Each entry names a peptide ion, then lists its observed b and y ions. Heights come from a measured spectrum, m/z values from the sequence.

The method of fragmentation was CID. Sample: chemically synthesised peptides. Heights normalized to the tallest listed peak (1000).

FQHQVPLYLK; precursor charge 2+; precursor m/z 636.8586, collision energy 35
260.197=30 y2
276.134=44 b2
317.202=1 y5(2+)
320.664=1 b5(2+)
369.190=6 b6(2+)
413.193=87 b3
423.260=52 y3
425.732=2 b7(2+)
430.766=5 y7(2+)
499.295=1000 y8(2+)
507.264=22 b8(2+)
536.344=10 y4
541.252=89 b4
563.806=24 b9(2+)
633.397=1 y5
640.320=24 b5
732.465=186 y6
737.373=5 b6
850.457=28 b7
860.524=188 y7
997.583=295 y8
1013.520=62 b8
1125.641=2 y9
1126.604=62 b9

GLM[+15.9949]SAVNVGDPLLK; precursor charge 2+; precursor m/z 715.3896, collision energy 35
260.197=53 y2
318.148=36 b3
371.229=13 y7(2+)
373.281=20 y3
405.180=16 b4
428.250=10 y8(2+)
470.334=585 y4
476.217=221 b5
477.785=14 y9(2+)
513.303=24 y10(2+)
575.286=333 b6
585.361=221 y5
630.337=392 y12(2+)
642.382=1000 y6
686.879=71 y13(2+)
689.329=151 b7
741.451=225 y7
788.397=546 b8
845.419=121 b9
855.493=690 y8
954.562=882 y9
960.445=354 b10
1025.599=73 y10
1057.498=7 b11
1112.631=201 y11
1170.582=91 b12
1259.666=5 y12
1283.666=263 b13

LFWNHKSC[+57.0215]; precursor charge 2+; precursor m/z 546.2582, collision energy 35
179.048=154 y1
261.160=238 b2
266.081=256 y2
266.121=256 y4(2+)
323.142=14 y5(2+)
349.674=3 b5(2+)
394.175=232 y3
413.722=23 b6(2+)
416.182=955 y6(2+)
447.239=67 b3
457.238=159 b7(2+)
489.716=948 y7(2+)
531.234=354 y4
561.282=45 b4
645.277=510 y5
698.341=150 b5
826.436=348 b6
831.357=1000 y6
913.468=177 b7
978.425=41 y7

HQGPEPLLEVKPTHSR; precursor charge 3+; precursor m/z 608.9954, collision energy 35
175.119=14 y1
200.109=6 y3(2+)
262.151=19 y2
266.125=47 b2
275.124=19 b5(2+)
299.159=15 y5(2+)
323.146=14 b3
363.206=25 y6(2+)
380.193=12 b7(2+)
399.210=109 y3
412.741=40 y7(2+)
420.199=15 b4
436.735=14 b8(2+)
477.262=30 y8(2+)
500.258=44 y4
501.256=73 b9(2+)
549.242=67 b5
590.346=1000 y10(2+)
597.310=731 y5
614.838=7 b11(2+)
638.872=126 y11(2+)
646.294=22 b6
663.364=21 b12(2+)
703.394=31 y12(2+)
725.405=71 y6
751.920=117 y13(2+)
759.378=53 b7
780.431=496 y14(2+)
782.418=45 b14(2+)
824.474=36 y7
825.934=40 b15(2+)
844.460=85 y15(2+)
872.462=24 b8
953.516=30 y8
1001.505=65 b9
1066.600=10 y9
1100.573=28 b10
1179.684=5 y10
1276.737=4 y11
1687.913=1 y15

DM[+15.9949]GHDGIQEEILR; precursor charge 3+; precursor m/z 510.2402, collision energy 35
175.119=105 y1
201.147=4 y3(2+)
229.079=3 b4(2+)
263.070=48 b2
265.668=9 y4(2+)
286.592=9 b5(2+)
288.203=272 y2
315.103=6 b6(2+)
330.190=42 y5(2+)
371.645=170 b7(2+)
394.219=240 y6(2+)
401.287=362 y3
435.674=614 b8(2+)
450.761=12 y7(2+)
457.150=22 b4
479.272=10 y8(2+)
500.195=250 b9(2+)
530.330=446 y4
536.785=8 y9(2+)
564.717=363 b10(2+)
572.177=22 b5
605.315=6 y10(2+)
621.259=146 b11(2+)
629.198=42 b6
633.826=278 y11(2+)
659.372=1000 y5
677.801=38 b12(2+)
707.343=17 y12(2+)
742.282=489 b7
787.431=167 y6
870.341=119 b8
900.515=1 y7
957.536=2 y8
999.384=19 b9
1072.563=3 y9
1128.426=13 b10
1241.510=2 b11

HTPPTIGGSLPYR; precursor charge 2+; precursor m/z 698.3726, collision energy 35
239.114=90 b2
336.167=1 b3
338.182=1 y2
375.201=1 y7(2+)
381.201=1 b8(2+)
433.219=1 b4
435.235=9 y3
481.259=1 b10(2+)
482.267=1 y9(2+)
530.793=11 y10(2+)
534.267=7 b5
548.319=3 y4
579.319=1000 y11(2+)
611.317=3 b12(2+)
629.843=77 y12(2+)
635.351=5 y5
647.351=6 b6
692.373=6 y6
749.394=22 y7
761.394=1 b8
848.426=3 b9
862.478=8 y8
961.510=4 b10
963.526=3 y9
1060.579=24 y10
1157.631=438 y11
1221.626=5 b12
1258.679=12 y12

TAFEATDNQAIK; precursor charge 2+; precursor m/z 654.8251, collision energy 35
260.197=61 y2
320.160=114 b3
331.234=68 y3
395.209=2 y7(2+)
449.203=160 b4
459.293=40 y4
495.249=7 y9(2+)
520.240=153 b5
568.783=1000 y10(2+)
573.336=128 y5
604.301=34 y11(2+)
621.288=89 b6
688.362=292 y6
736.315=71 b7
789.410=591 y7
850.358=19 b8
860.447=533 y8
978.416=58 b9
989.490=283 y9
1049.453=68 b10
1136.558=116 y10
1162.537=271 b11
1207.595=1 y11

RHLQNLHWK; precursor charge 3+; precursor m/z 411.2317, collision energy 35
147.113=139 y1
147.587=139 b2(2+)
167.100=4 y2(2+)
204.129=92 b3(2+)
235.629=34 y3(2+)
268.159=728 b4(2+)
292.171=32 y4(2+)
294.167=511 b2
325.180=536 b5(2+)
333.192=618 y2
349.193=137 y5(2+)
381.722=298 b6(2+)
407.251=45 b3
413.222=1 y6(2+)
450.252=967 b7(2+)
470.251=1000 y3
535.310=231 b4
538.293=82 y8(2+)
543.291=555 b8(2+)
583.335=171 y4
649.353=207 b5
697.378=582 y5
762.437=310 b6
825.437=57 y6
899.496=52 b7
938.521=27 y7

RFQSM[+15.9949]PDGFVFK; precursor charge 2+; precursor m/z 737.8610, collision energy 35
294.181=308 y2
304.177=33 b2
393.250=90 y3
405.213=10 y7(2+)
432.235=29 b3
468.206=13 b8(2+)
478.731=5 y8(2+)
519.267=44 b4
522.247=1 y9(2+)
540.318=32 y4
541.740=173 b9(2+)
586.276=4 y10(2+)
591.274=123 b10(2+)
597.340=1000 y5
659.810=1 y11(2+)
664.808=55 b11(2+)
666.303=244 b5
712.366=15 y6
763.356=3 b6
809.419=170 y7
878.383=896 b7
935.404=81 b8
956.455=16 y8
1043.487=15 y9
1082.472=271 b9
1171.545=7 y10
1181.541=667 b10
1318.614=20 y11
1328.609=248 b11

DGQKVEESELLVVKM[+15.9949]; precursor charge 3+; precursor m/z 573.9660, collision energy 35
166.053=55 y1
173.056=7 b2
197.112=7 y3(2+)
215.108=16 b4(2+)
294.148=133 y2
301.114=16 b3
303.188=34 y5(2+)
329.164=14 b6(2+)
359.730=55 y6(2+)
393.217=309 y3
424.252=22 y7(2+)
429.209=47 b4
437.201=37 b8(2+)
467.768=40 y8(2+)
492.285=655 y4
501.722=118 b9(2+)
528.278=55 b5
532.289=58 y9(2+)
558.264=653 b10(2+)
605.369=383 y5
614.806=812 b11(2+)
646.344=89 y11(2+)
657.320=87 b6
664.341=772 b12(2+)
710.392=58 y12(2+)
713.875=870 b13(2+)
718.453=100 y6
774.421=21 y13(2+)
777.922=1000 b14(2+)
786.363=158 b7
802.932=19 y14(2+)
847.496=31 y7
873.395=21 b8
934.528=5 y8
1002.437=135 b9
1063.570=3 y9
1115.521=79 b10
1192.613=1 y10
1228.606=19 b11
1327.674=47 b12
1426.742=66 b13

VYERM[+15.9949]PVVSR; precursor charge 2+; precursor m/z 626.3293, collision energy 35
175.119=22 y1
262.151=135 y2
263.139=102 b2
348.163=8 b5(2+)
352.692=10 y6(2+)
361.219=74 y3
392.182=32 b3
430.742=1000 y7(2+)
446.223=828 b7(2+)
460.288=36 y4
495.758=118 b8(2+)
539.273=90 b9(2+)
548.283=296 b4
557.341=402 y5
576.795=120 y9(2+)
695.318=161 b5
704.376=270 y6
792.371=27 b6
860.477=8 y7
891.439=151 b7
989.520=6 y8
990.508=255 b8
1077.540=429 b9
1152.583=3 y9

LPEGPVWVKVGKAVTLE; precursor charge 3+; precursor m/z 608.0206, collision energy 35
211.144=68 b2
261.145=65 y2
340.187=64 b3
359.211=2 y7(2+)
362.192=37 y3
397.208=31 b4
408.745=7 y8(2+)
461.261=21 y4
472.792=122 y9(2+)
494.261=26 b5
522.327=58 y10(2+)
532.298=29 y5
553.324=279 b10(2+)
593.329=70 b6
615.366=85 y11(2+)
645.882=41 b12(2+)
660.393=41 y6
664.900=17 y12(2+)
681.401=39 b13(2+)
713.427=122 y13(2+)
717.414=283 y7
730.935=107 b14(2+)
741.938=539 y14(2+)
779.409=151 b7
781.459=260 b15(2+)
806.459=1000 y15(2+)
816.483=306 y8
838.001=619 b16(2+)
854.985=920 y16(2+)
878.477=219 b8
944.578=105 y9
1006.572=48 b9
1043.646=28 y10
1105.641=6 b10
1162.662=3 b11
1229.725=13 y11
1290.757=2 b12
1328.794=3 y12
1361.794=1 b13
1425.846=1 y13
1482.868=1 y14

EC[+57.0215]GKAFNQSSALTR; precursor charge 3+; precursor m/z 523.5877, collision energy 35
175.119=13 y1
195.129=1 y3(2+)
230.648=8 y4(2+)
238.102=8 b4(2+)
274.164=36 y5(2+)
276.167=63 y2
290.081=24 b2
317.680=33 y6(2+)
347.102=10 b3
347.155=10 b6(2+)
381.709=51 y7(2+)
389.251=189 y3
404.176=45 b7(2+)
438.730=118 y8(2+)
460.288=329 y4
468.206=18 b8(2+)
511.722=1000 b9(2+)
512.265=251 y9(2+)
546.234=35 b5
547.320=498 y5
555.238=12 b10(2+)
611.831=27 y11(2+)
634.352=377 y6
640.341=259 y12(2+)
647.298=19 b12(2+)
693.302=7 b6
720.357=9 y13(2+)
762.410=37 y7
807.345=7 b7
876.453=7 y8
935.404=1 b8
1023.522=1 y9
1094.559=1 y10

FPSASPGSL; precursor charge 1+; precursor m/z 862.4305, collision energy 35
245.128=11 b2
276.155=13 y3
332.160=40 b3
373.208=937 y4
403.198=56 b4
460.240=436 y5
490.230=1000 b5
531.277=43 y6
587.282=68 b6
618.309=35 y7
644.304=126 b7
715.362=223 y8
731.336=271 b8